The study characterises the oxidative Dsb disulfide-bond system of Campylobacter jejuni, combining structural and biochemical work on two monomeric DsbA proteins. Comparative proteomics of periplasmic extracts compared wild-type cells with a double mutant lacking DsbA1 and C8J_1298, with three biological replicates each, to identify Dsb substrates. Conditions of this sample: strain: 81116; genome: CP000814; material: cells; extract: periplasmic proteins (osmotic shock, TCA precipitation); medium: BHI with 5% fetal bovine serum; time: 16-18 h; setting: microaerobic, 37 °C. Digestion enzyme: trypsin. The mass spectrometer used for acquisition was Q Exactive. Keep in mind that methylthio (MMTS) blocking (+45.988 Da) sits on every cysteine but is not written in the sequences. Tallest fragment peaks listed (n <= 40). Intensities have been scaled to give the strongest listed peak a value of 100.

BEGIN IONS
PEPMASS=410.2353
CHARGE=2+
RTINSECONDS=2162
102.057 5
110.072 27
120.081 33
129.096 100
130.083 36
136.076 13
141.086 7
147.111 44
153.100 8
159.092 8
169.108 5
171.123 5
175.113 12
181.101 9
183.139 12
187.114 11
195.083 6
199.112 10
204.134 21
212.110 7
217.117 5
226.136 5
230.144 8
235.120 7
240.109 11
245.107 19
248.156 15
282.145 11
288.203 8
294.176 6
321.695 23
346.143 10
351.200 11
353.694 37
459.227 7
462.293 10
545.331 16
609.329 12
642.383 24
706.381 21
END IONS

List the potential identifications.
LPM(ox)TLTK - almost certain

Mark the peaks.
| m/z | ion |
|---|---|
| 147.111 | y1 |
| 321.695 | y6-64(2+) |
| 346.143 | int(PM(ox)T) |
| 353.694 | y6(2+) |
| 459.227 | b4 |
| 462.293 | y4 |
| 545.331 | y5-64 |
| 609.329 | y5 |
| 642.383 | y6-64 |
| 706.381 | y6 |

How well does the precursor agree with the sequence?
The error is -1.4 ppm relative to the theoretical m/z of 410.2359.

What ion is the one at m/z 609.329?
m/z 609.329 represents y5, namely the last 5 residues (MTLTK), charge 1+.

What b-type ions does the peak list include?
b4.